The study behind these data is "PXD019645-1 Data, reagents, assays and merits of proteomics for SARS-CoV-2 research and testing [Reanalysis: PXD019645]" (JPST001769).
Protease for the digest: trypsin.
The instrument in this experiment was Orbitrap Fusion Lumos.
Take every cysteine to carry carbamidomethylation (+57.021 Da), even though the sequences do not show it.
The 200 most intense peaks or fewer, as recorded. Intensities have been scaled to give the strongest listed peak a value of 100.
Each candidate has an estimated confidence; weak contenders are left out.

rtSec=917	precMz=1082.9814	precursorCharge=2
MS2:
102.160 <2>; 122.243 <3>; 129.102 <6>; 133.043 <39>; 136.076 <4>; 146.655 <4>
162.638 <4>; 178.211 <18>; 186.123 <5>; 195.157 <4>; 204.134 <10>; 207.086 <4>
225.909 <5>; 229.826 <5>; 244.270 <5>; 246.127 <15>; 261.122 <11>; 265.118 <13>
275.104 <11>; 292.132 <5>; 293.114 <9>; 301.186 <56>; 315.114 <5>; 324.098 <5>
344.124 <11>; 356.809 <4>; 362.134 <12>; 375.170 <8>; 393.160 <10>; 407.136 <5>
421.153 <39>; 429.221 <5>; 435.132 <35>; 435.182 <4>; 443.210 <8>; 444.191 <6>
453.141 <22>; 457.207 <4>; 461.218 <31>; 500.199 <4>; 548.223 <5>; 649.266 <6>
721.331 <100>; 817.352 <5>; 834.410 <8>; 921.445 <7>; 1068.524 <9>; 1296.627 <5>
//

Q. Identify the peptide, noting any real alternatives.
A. EYCITSDDLFSLPYCPGK, 0.99

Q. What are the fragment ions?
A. 204.134: y2; 301.186: y3; 461.218: y4; 721.331: y6; 834.410: y7; 921.445: y8; 1068.524: y9; 1296.627: y11; 293.114: b2; 453.141: b3; 129.102: y1-H2O; 186.123: y2-H2O; 444.191: y4-NH3; 275.104: b2-H2O; 435.132: b3-H2O; 548.223: b4-H2O; 649.266: b5-H2O; 265.118: a2; 261.122: int(PY); 324.098: int(YC); 375.170: int(CIT); 421.153: int(PYC); 133.043: Imm-C(cam); 136.076: Imm-Y

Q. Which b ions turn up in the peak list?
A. b2 and b3.

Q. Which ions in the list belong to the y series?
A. y2, y3, y4, y6, y7, y8, y9 and y11.

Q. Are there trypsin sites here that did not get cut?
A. The peptide contains none.